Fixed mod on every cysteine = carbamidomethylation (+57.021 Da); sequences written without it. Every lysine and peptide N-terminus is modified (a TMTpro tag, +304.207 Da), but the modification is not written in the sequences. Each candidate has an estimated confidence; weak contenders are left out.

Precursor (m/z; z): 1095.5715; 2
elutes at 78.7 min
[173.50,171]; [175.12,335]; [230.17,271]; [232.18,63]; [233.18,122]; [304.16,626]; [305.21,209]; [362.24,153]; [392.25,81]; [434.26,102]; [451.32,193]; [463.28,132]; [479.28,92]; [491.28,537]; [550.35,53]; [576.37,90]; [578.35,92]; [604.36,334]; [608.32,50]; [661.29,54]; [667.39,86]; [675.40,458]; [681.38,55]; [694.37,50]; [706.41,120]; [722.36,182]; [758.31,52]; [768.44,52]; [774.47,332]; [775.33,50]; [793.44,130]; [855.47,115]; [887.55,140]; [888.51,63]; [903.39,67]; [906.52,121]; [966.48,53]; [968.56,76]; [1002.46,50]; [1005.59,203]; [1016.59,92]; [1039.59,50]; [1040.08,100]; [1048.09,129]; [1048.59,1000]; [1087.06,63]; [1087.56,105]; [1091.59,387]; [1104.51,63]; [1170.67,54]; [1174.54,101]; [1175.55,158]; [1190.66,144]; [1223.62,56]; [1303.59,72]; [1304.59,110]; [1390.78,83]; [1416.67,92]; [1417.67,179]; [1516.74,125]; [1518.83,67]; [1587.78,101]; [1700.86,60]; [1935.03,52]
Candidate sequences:
* GEIAVLEATVQNNQDER, 0.99
Mods: only the fixed ones | Chemical formula: C85[13C]7H153N25[15N]2O34 | Calculated monoisotopic mass: 2189.1249 Da | Mass error: +1.6 ppm | Explained intensity: 45% | Source protein: Early endosome antigen 1 (Eea1, A0A8I6AIN6) | Residues: 1423-1439 | Taxon: Rattus norvegicus | Precursor neutral mass: 2189.128 Da
Fragment ions: y1 175.12 | y2 304.16 | cleaved tag 305.21 | b1 362.24 | a2 463.28 | b2 491.28 | a3 576.37 | b3 604.36 | y5 661.29 | b4 675.40 | y6-NH3 758.31 | b5 774.47 | y6 775.33 | b6 887.55 | y7 903.39 | y8 1002.46 | b7 1016.59 | parent-NH3++ 1087.06 | parent-NH3++ isotope 1087.56 | b9-H2O 1170.67 | y10 1174.54 | y11 1303.59 | y11 isotope 1304.59 | y12 1416.67

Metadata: The sample was taken from Rattus norvegicus. The sample: material: whole brain. The digestion used trypsin. Instrument and fragmentation method: Orbitrap Fusion, HCD.